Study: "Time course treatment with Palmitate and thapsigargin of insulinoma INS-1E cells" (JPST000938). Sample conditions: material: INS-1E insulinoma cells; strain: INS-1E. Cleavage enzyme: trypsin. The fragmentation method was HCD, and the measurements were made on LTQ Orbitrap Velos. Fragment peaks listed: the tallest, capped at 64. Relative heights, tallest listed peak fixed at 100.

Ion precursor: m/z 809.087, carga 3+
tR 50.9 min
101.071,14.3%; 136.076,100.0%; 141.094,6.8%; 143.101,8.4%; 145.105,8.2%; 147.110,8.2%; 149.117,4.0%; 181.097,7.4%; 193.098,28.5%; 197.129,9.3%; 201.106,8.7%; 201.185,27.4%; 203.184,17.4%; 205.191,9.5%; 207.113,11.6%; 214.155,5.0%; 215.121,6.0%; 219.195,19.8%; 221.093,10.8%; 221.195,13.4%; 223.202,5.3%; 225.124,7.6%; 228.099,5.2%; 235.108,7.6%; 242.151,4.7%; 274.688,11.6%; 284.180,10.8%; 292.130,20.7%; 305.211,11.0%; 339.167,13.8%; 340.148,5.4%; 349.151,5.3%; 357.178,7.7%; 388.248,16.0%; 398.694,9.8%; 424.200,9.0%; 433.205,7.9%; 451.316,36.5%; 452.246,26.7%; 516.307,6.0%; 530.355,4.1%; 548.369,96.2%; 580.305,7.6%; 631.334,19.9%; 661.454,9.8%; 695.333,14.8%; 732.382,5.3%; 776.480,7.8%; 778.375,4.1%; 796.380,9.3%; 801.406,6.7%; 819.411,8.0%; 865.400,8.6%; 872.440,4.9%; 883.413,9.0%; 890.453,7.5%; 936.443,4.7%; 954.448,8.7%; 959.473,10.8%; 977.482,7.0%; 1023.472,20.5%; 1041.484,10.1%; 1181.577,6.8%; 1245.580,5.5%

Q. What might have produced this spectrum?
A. {"(itraq8)-M(ox)QDTSASFGYQLDLPK(itraq8)": "99%"}

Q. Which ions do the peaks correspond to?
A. 136.076: imm Y, 548.369: y2, 451.316: y1, 193.098: int GY-CO, 452.246: b1, 292.130: int YQ, 1023.472: b7-H2O, 631.334: b3-CH4SO, 695.333: b3, 101.071: imm Q, 207.113: int SF-CO, 274.688: y2++, 305.211: whole tag, 221.093: int GY, 1041.484: b7, 661.454: y3, 796.380: b4, 883.413: b5, 954.448: b6, 865.400: b5-H2O, 819.411: b5-CH4SO, 776.480: y4, 357.178: int QLD, 235.108: int SF, 580.305: b2, 890.453: b6-CH4SO, 977.482: b7-CH4SO, 1181.577: b9-CH4SO, 516.307: b2-CH4SO, 1245.580: b9, 732.382: b4-CH4SO, 349.151: int GYQ, 214.155: int QL-CO, 242.151: int QL, 936.443: b6-H2O, 778.375: b4-H2O, 530.355: y2-H2O